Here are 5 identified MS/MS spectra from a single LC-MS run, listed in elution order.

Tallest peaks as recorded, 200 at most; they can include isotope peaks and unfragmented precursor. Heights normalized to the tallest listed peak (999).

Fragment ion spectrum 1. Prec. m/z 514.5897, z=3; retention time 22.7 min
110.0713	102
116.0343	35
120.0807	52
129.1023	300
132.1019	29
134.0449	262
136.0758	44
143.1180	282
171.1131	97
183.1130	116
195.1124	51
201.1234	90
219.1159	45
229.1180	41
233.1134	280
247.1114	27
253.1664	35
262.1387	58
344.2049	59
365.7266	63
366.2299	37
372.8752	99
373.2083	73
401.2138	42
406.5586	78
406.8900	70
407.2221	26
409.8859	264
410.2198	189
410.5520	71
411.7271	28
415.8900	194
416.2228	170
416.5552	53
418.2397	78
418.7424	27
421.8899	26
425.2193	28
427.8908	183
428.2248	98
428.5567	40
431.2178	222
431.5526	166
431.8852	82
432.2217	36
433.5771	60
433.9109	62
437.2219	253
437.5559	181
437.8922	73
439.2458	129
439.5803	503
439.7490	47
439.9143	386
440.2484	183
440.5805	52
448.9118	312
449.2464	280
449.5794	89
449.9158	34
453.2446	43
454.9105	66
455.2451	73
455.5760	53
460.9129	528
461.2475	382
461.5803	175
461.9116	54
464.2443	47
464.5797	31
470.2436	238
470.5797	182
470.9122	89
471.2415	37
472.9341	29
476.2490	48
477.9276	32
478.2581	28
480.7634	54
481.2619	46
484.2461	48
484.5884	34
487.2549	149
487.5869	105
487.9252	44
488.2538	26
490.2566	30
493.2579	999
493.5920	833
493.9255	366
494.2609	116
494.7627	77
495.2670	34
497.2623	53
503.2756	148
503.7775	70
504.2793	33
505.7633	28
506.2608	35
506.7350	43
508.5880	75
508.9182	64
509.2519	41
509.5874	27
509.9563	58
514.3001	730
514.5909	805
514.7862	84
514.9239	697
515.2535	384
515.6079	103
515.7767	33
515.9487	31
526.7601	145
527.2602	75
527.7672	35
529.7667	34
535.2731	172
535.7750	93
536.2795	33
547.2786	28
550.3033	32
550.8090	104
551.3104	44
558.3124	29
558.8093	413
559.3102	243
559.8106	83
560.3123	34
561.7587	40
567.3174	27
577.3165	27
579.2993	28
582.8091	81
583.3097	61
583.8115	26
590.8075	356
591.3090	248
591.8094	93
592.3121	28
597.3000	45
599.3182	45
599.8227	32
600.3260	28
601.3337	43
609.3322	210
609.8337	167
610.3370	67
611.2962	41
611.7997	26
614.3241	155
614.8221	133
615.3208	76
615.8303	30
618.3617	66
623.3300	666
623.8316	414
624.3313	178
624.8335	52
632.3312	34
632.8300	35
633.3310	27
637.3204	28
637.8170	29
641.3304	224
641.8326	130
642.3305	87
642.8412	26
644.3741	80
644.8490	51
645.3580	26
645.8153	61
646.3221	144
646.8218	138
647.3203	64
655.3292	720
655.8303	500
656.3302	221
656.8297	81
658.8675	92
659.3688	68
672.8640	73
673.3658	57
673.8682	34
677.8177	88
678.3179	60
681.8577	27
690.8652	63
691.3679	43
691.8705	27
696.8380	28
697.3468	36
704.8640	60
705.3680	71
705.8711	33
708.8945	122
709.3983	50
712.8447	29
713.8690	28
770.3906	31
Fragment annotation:
  134.04 y1
  233.11 y2
  171.11 b2
  344.20 b6++
  453.24 b8++
  526.76 b9++
  590.81 b10++
  655.33 b11++
  704.86 b12++
  116.03 y1-H2O
  677.82 y11-NH3++
  401.21 b7-NH3++
  646.32 b11-H2O++
  143.12 a2
  493.26 parent-CH4SO+++
  508.59 parent-H2O+++
  514.59 parent+++
  120.08 imm F
  493.59 parent-CH4SO+++ M+1
  493.93 parent-CH4SO+++ M+2
  494.26 parent-CH4SO+++ M+3
  508.92 parent-H2O+++ M+1
  509.25 parent-H2O+++ M+2
  509.59 parent-H2O+++ M+3
  514.92 parent+++ M+1
  515.25 parent+++ M+2
  527.26 b9++ M+1
  591.31 b10++ M+1
  591.81 b10++ M+2
  592.31 b10++ M+3
  646.82 b11-H2O++ M+1
  647.32 b11-H2O++ M+2
  655.83 b11++ M+1
  656.33 b11++ M+2
  656.83 b11++ M+3
  678.32 y11-NH3++ M+1
  705.37 b12++ M+1
  705.87 b12++ M+2
Peptide call: AVFRGRMSM[Oxidation]KEVD
Probability correct: 90%
Competing matches: AVFRGRM[Oxidation]SMKEVD (10%)
The fragments leave the site open.
Modifications: oxidation on M9
Formula: C64H108N20O20S2
Precursor neutral mass: 1540.747 Da

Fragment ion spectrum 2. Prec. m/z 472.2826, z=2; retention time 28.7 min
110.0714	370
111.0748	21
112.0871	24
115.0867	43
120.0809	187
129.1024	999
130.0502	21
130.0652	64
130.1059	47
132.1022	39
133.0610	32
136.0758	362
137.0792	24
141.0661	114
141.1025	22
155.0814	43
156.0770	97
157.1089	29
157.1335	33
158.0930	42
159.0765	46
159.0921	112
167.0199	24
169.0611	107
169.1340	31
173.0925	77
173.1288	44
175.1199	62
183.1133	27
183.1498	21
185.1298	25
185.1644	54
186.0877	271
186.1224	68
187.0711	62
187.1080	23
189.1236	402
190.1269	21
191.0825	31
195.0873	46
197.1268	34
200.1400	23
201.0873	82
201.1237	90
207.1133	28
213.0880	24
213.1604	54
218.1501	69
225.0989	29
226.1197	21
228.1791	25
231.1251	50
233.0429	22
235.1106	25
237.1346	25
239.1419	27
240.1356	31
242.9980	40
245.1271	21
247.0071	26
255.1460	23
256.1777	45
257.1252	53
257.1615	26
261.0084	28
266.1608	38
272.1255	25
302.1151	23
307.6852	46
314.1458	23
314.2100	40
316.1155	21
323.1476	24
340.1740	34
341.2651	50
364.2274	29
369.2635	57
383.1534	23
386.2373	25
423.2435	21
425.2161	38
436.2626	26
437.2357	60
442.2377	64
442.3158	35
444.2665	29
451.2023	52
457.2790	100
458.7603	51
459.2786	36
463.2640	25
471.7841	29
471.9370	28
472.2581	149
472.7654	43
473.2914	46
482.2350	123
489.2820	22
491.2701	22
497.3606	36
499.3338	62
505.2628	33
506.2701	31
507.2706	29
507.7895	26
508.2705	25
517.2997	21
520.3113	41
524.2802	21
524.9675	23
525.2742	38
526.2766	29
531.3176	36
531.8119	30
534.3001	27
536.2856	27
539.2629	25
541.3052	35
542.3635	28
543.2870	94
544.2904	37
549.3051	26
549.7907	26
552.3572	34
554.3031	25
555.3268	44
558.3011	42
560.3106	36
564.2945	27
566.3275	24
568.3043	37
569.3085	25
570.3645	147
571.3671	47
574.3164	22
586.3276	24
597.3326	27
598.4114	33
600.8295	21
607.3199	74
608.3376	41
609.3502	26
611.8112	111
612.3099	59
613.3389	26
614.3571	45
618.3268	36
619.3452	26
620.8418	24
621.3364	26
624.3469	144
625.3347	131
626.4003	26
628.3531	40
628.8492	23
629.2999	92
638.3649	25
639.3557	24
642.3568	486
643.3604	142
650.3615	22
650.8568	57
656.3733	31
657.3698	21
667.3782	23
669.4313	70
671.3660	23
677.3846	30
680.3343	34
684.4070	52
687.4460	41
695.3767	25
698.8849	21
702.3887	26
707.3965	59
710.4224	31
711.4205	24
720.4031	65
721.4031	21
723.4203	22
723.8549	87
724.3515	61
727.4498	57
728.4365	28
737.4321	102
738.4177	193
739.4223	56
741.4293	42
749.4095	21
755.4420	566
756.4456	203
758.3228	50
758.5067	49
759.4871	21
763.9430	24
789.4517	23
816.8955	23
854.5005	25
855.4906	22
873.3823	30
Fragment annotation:
  189.12 y2
  687.45 y7
  186.09 b2
  257.13 b3
  314.15 b4
  442.24 b5
  543.29 b6
  642.36 b7
  755.44 b8
  854.50 b9
  669.43 y7-H2O
  855.49 y9-NH3
  169.06 b2-NH3
  425.22 b5-NH3
  525.27 b6-H2O
  624.35 b7-H2O
  625.33 b7-NH3
  737.43 b8-H2O
  738.42 b8-NH3
  158.09 a2
  727.45 a8
  257.16 int. AGK
  314.21 int. TVI
  386.24 int. GKTV
  190.13 y2 M+1
  544.29 b6 M+1
  643.36 b7 M+1
  739.42 b8-NH3 M+1
  756.45 b8 M+1
Peptide call: ANAGKTVIVA
Probability correct: 99%
Competing matches: n/a
Modifications: none
Formula: C41H74N12O13
Precursor neutral mass: 942.551 Da

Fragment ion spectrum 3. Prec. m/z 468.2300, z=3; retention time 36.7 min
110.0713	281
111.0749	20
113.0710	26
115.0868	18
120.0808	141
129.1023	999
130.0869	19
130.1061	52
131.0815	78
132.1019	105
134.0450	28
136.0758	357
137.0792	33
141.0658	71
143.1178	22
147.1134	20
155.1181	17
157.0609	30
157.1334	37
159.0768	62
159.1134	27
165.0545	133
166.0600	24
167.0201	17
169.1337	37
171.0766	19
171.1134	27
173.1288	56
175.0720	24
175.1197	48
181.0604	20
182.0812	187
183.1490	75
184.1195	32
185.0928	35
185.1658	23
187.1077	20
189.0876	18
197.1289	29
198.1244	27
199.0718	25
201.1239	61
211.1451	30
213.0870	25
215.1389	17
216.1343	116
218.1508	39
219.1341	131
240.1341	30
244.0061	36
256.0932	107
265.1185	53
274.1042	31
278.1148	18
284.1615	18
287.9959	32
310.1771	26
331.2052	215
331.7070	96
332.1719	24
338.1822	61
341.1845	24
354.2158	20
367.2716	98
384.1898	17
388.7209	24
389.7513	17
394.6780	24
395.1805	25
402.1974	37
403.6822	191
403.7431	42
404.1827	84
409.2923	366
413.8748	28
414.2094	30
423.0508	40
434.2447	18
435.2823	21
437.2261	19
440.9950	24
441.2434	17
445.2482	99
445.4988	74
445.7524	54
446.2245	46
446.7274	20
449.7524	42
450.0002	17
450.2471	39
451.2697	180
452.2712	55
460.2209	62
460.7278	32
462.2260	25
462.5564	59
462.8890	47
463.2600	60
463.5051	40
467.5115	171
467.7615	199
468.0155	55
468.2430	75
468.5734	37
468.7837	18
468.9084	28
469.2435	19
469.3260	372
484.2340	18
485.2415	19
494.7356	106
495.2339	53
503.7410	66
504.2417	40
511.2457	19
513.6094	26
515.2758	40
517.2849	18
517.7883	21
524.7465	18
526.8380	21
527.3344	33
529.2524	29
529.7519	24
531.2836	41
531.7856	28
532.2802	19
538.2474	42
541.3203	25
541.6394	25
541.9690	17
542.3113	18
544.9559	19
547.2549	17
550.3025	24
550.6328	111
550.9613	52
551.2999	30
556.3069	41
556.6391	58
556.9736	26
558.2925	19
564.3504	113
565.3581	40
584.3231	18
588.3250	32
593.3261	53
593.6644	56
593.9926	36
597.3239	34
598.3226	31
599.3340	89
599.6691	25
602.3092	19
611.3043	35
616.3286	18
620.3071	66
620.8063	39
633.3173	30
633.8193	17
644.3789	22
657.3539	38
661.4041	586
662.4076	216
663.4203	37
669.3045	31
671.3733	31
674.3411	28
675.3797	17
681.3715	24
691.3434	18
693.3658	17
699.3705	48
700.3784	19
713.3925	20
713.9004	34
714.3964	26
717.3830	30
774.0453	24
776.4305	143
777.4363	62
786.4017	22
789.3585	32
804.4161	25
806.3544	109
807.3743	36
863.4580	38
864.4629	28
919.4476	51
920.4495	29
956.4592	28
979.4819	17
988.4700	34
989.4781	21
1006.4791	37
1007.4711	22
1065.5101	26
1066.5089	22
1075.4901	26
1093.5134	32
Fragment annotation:
  182.08 y1
  310.18 y2
  484.23 y4
  597.32 y5
  633.32 y10++
  691.34 b5
  806.35 b6
  403.68 b6++
  919.45 b7
  460.22 b7++
  1006.48 b8
  503.74 b8++
  1093.51 b9
  547.25 b9++
  611.30 b10++
  511.25 b4-NH3
  394.68 b6-H2O++
  988.47 b8-H2O
  494.74 b8-H2O++
  1075.49 b9-H2O
  538.25 b9-H2O++
  602.31 b10-H2O++
  1065.51 a9
  462.23 parent-H2O+++
  462.56 parent-NH3+++
  110.07 imm H
  120.08 imm F
  136.08 imm Y
  111.07 imm H M+1
  137.08 imm Y M+1
  404.18 b6++ M+1
  462.89 parent-NH3+++ M+1
  495.23 b8-H2O++ M+1
  504.24 b8++ M+1
  633.82 y10++ M+1
  920.45 b7 M+1
  989.48 b8-H2O M+1
  1066.51 a9 M+1
Peptide call: HSRFYDLSSKY
Probability correct: 99%
Competing matches: n/a
Modifications: none
Formula: C64H91N17O19
Precursor neutral mass: 1401.668 Da

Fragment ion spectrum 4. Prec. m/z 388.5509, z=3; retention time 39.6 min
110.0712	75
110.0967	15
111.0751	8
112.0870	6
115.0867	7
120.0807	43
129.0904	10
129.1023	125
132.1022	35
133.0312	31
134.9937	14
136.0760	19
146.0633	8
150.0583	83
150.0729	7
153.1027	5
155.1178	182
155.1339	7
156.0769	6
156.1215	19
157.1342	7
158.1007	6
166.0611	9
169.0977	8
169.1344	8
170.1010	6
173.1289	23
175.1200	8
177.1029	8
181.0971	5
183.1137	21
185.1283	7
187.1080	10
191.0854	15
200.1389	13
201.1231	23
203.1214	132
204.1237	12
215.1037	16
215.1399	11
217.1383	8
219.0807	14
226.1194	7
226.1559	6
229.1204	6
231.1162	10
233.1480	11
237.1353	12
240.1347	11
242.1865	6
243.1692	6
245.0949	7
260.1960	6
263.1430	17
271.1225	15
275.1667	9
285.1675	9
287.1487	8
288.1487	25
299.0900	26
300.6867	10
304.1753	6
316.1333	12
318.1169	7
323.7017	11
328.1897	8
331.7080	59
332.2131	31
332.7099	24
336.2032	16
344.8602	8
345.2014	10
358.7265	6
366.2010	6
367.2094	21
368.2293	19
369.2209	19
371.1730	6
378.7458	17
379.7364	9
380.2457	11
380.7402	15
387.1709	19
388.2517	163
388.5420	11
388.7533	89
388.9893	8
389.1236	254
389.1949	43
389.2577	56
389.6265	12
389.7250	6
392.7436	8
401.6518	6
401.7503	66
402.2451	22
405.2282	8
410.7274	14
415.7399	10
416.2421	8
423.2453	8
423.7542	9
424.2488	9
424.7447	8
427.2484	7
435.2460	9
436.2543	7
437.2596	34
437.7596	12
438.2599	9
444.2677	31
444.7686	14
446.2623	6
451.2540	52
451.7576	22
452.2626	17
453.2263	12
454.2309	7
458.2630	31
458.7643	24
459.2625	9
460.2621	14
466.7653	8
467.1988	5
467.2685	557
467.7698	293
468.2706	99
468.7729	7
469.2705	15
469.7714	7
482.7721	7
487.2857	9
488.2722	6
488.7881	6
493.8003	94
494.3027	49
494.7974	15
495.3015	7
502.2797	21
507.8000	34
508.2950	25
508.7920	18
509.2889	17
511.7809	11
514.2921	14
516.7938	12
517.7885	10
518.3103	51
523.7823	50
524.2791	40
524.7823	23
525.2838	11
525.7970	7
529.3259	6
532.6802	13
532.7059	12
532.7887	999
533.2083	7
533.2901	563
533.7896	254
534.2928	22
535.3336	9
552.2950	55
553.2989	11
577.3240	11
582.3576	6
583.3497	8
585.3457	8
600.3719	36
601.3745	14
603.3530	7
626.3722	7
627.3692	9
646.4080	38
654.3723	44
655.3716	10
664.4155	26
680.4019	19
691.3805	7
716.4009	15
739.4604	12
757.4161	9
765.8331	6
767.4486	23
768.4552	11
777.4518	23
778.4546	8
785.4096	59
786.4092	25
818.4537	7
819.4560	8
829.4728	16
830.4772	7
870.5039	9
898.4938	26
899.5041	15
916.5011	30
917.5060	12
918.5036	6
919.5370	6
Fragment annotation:
  150.06 y1
  263.14 y2
  367.21 y6++
  423.75 y7++
  467.27 y8++
  532.79 y9++
  231.12 b2
  415.74 b7++
  451.25 b8++
  507.80 b9++
  829.47 y7-NH3
  916.50 y8-NH3
  458.26 y8-H2O++
  523.78 y9-H2O++
  285.17 b5-H2O++
  203.12 a2
  157.13 int. AL-CO
  173.13 int. SI-CO
  183.11 int. SI-H2O
  185.13 int. AL
  191.09 int. MS-CO
  201.12 int. SI
  219.08 int. MS
  112.09 imm R-NH3
  204.12 a2 M+1
  416.24 b7++ M+1
  451.76 b8++ M+1
  452.26 b8++ M+2
  458.76 y8-H2O++ M+1
  459.26 y8-H2O++ M+2
  467.77 y8++ M+1
  468.27 y8++ M+2
  468.77 y8++ M+3
  524.28 y9-H2O++ M+1
  524.78 y9-H2O++ M+2
  525.28 y9-H2O++ M+3
  533.29 y9++ M+1
  533.79 y9++ M+2
  534.29 y9++ M+3
  830.48 y7-NH3 M+1
  917.51 y8-NH3 M+1
  918.50 y8-NH3 M+2
Peptide call: VMSIRRSALM
Probability correct: 99%
Competing matches: n/a
Modifications: none
Formula: C48H90N16O13S2
Precursor neutral mass: 1162.631 Da

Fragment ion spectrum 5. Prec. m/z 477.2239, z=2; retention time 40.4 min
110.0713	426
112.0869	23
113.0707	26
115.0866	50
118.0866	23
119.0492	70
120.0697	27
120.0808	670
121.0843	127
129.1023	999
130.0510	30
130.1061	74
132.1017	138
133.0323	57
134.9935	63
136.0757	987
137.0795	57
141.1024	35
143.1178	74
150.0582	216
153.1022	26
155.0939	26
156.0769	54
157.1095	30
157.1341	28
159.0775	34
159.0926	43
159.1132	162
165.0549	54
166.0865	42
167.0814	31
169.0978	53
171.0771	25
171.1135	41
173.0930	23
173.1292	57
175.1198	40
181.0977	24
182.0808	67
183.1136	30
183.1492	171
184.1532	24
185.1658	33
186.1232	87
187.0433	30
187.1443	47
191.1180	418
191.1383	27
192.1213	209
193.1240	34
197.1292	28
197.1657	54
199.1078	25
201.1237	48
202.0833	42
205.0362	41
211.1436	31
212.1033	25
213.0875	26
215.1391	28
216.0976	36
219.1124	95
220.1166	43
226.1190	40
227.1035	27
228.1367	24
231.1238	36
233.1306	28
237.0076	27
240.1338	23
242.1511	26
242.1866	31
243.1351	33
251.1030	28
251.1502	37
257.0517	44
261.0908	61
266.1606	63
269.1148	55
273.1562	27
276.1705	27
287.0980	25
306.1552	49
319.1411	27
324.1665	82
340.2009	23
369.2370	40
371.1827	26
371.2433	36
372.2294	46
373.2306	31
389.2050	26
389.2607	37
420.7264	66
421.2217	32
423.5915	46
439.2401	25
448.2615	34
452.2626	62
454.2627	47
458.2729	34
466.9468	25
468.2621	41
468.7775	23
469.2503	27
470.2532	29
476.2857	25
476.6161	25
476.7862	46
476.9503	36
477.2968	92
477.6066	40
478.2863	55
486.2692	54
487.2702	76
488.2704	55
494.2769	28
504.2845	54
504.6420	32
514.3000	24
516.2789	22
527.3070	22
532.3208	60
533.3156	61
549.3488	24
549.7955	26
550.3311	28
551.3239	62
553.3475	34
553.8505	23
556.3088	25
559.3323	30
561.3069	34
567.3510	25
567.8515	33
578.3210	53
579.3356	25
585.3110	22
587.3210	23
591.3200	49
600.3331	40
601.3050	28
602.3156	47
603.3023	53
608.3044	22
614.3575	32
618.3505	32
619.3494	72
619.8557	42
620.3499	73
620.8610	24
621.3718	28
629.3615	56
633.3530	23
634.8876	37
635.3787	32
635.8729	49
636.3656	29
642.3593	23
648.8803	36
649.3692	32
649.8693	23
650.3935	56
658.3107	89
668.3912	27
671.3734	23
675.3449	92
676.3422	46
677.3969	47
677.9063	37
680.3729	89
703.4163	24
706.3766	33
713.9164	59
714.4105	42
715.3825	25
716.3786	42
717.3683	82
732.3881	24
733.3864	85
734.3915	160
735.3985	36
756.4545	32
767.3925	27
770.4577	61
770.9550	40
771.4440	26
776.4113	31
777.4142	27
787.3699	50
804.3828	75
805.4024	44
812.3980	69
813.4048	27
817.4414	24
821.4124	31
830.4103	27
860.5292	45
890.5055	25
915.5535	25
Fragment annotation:
  150.06 y1
  276.17 b2
  389.26 b3
  504.28 b4
  561.31 b5
  675.34 b6
  804.38 b7
  261.09 y2-H2O
  371.24 b3-H2O
  372.23 b3-NH3
  486.27 b4-H2O
  658.31 b6-NH3
  787.37 b7-NH3
  476.29 a4
  120.08 imm F
  121.08 imm F M+1
  676.34 b6 M+1
Peptide call: KFLDGNEM
Probability correct: 98%
Competing matches: n/a
Modifications: none
Formula: C41H64N10O14S
Precursor neutral mass: 952.433 Da

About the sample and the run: The study covers Escherichia coli and Homo sapiens. A549 cells infected with Salmonella enterica; MAPP proteasome-peptide isolation, proteasome pull-down and whole-cell extract; trypsin digestion for shotgun; label-free LC-MS/MS on Orbitrap Exploris 480. Sample conditions: strain: A549; material: cells. The peptides were not produced by a protease digestion step. Peptides were fragmented with HCD and the spectra were recorded on Orbitrap Exploris 480.